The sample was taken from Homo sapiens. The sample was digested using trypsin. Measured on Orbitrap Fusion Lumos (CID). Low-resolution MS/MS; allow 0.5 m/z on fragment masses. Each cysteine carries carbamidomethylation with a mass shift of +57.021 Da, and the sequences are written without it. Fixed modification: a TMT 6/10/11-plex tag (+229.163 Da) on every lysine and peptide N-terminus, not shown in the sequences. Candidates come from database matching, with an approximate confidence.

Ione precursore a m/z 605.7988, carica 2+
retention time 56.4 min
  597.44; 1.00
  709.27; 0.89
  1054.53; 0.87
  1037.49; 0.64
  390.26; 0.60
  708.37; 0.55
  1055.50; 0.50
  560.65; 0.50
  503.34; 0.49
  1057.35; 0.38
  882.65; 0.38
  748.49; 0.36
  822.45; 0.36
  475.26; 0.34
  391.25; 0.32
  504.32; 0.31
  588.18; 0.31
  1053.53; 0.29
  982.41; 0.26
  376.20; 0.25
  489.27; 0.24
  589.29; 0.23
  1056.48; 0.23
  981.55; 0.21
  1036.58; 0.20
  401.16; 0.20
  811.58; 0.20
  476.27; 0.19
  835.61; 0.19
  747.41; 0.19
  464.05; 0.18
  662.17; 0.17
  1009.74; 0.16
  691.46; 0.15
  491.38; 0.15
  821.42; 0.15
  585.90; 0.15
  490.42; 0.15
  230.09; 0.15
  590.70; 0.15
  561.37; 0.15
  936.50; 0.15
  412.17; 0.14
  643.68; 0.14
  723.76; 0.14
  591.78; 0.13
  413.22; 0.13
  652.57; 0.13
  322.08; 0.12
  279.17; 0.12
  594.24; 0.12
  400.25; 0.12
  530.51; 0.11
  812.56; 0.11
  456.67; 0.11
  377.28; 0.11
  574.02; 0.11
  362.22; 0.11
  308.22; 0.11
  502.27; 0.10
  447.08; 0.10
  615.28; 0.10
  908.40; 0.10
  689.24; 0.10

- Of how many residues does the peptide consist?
  Length: 7 residues.

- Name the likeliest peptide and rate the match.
  - CIPFCER [0.85]

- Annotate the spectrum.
  390.26 [b1], 708.37 [y5], 503.34 [b2], 475.26 [a2], 1036.58 [b6], 747.41 [b4], 464.05 [y3], 821.42 [y6], 594.24 [y4-NH3], 362.22 [a1]

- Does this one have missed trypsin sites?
  It has none.